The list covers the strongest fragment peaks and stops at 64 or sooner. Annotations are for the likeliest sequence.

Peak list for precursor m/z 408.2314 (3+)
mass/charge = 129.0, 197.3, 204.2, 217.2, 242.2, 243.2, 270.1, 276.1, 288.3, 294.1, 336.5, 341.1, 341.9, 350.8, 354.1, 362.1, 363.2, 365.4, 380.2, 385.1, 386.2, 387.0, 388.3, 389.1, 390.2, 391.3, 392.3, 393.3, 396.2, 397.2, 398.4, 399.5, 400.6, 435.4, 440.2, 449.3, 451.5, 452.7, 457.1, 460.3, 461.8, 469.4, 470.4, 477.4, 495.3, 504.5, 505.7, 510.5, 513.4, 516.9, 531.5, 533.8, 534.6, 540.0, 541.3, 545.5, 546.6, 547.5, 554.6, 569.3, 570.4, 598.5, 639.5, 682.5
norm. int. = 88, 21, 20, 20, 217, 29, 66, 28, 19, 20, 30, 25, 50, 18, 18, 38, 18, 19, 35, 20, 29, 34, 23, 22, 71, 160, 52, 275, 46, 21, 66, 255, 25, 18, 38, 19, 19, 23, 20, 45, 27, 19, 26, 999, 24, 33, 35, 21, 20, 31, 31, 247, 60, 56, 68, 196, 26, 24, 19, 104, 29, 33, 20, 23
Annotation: 341.1 = y3, 440.2 = y4, 569.3 = y5, 682.5 = y6, 391.3 = y7++, 477.4 = y9++, 533.8 = y10++, 270.1 = b2, 541.3 = b5, 242.2 = a2, 129.0 = a1 or y1-H2O, 570.4 = y5 isotope
Putative peptide: [+57.0215]-VLGDVIEVHGK [favoured]
Neutral mass: 1221.672 Da

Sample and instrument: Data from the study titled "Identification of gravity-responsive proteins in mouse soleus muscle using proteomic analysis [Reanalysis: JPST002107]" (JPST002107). Sampled organism(s): Mus musculus. The digesting enzyme was trypsin. These are CID spectra acquired on LTQ Orbitrap Elite. Fragments were measured at unit resolution, so match them within 0.5 m/z.